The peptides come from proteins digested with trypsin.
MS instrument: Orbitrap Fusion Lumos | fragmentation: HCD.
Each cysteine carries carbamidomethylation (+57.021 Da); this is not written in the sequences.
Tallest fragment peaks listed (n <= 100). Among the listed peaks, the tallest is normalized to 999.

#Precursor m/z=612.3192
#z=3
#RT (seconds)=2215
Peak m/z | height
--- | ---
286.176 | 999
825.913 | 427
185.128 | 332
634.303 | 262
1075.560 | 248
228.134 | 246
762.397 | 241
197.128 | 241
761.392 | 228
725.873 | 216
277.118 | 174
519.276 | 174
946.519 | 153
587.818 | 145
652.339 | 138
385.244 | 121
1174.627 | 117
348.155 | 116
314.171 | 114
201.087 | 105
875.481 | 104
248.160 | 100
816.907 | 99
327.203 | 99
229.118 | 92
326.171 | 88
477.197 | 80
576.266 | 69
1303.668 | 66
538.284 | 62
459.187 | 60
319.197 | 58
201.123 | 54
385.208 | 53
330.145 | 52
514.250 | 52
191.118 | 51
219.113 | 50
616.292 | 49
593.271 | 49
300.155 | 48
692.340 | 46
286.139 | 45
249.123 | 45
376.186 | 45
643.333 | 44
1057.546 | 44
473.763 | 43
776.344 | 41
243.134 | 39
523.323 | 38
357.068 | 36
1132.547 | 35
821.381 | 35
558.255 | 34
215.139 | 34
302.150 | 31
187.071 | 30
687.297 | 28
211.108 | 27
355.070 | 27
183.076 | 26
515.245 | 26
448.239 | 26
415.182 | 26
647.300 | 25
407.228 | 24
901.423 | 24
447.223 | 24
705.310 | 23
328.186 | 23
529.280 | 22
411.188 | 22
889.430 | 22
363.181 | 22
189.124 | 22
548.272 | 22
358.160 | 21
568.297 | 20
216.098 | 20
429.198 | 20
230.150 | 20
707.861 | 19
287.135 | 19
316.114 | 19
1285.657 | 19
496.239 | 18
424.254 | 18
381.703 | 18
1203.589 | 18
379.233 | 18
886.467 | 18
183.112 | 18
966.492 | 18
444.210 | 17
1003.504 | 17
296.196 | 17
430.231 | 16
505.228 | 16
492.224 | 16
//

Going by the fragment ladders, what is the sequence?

Charge 3+ and m/z 612.3192 put the neutral mass of the precursor at 1833.936 Da.

y ions, from the C-terminus, starting at water plus a proton (19.018):
y2 248.160: +229.142 = a gap, perhaps K + T
y3 319.197: +71.037 = A
y4 448.239: +129.042 = E
y5 519.276: +71.037 = A
y6 634.303: +115.027 = possibly D
y7 762.397: +128.094 = K
y8 875.481: +113.084 = L/I
y9 946.519: +71.038 = A
y10 1075.560: +129.041 = E
y11 1174.627: +99.067 = V
y12 1303.668: +129.041 = E
What remains between the final y ion and the whole peptide (MH+)? 531.28 = a gap that this step does not resolve

Start at 1.007 (a proton) and follow the b series from the N-terminus:
b2 185.128: +184.121 = a gap, perhaps A + L/I
b3 314.171: +129.043 = E
b4 385.208: +71.037 = A
b? 889.430: +504.222 = a gap that this step does not resolve

b 385.208 plus y 1303.668 differs from the neutral mass plus two protons by 147.07 = F

These singly charged ions give only part of the sequence: [184.121]EAFEVEALK[115.027]AEA[229.142]. Mass does not tell L from I, so L stands for either.

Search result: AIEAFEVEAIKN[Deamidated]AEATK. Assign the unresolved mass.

184.121 Da is AI, whose residues add up to 184.121.
115.027 Da is N[Deamidated], whose residues add up to 115.027.
229.142 Da is TK, whose residues add up to 229.143.
Calculated mass 1833.936 Da; observed 1833.936 Da.

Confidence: 0.99
Ion assignments: 183.076 (int. EA-H2O); 185.128 (b2); 187.071 (int. N[Deamidated]A); 191.118 (int. AF-CO); 201.087 (int. EA); 201.123 (int. EV-CO); 211.108 (int. EV-H2O); 215.139 (int. IE-CO); 219.113 (int. AF); 229.118 (int. EV); 230.150 (y2-H2O); 243.134 (int. IE); 248.160 (y2); 249.123 (int. FE-CO); 277.118 (int. FE); 286.176 (a3); 300.155 (int. VEA); 314.171 (b3); 316.114 (int. N[Deamidated]AE); 319.197 (y3); 330.145 (int. EAF-H2O); 348.155 (int. EAF); 358.160 (int. EVE); 376.186 (int. FEV); 381.703 (y7^2); 385.208 (b4); 429.198 (int. EVEA); 430.231 (y4-H2O); 444.210 (int. KN[Deamidated]AE); 447.223 (int. AFEV); 448.239 (y4); 473.763 (y9^2); 477.197 (int. EAFE); 505.228 (int. FEVE); 519.276 (y5); 529.280 (y10-H2O^2); 538.284 (y10^2); 587.818 (y11^2); 616.292 (y6-H2O); 634.303 (y6); 643.333 (y12-H2O^2); 652.339 (y12^2); 725.873 (y13^2); 761.392 (y14^2); 762.397 (y7); 816.907 (y15-H2O^2); 825.913 (y15^2); 875.481 (y8); 889.430 (b8); 946.519 (y9); 1057.546 (y10-H2O); 1075.560 (y10); 1174.627 (y11); 1285.657 (y12-H2O); 1303.668 (y12)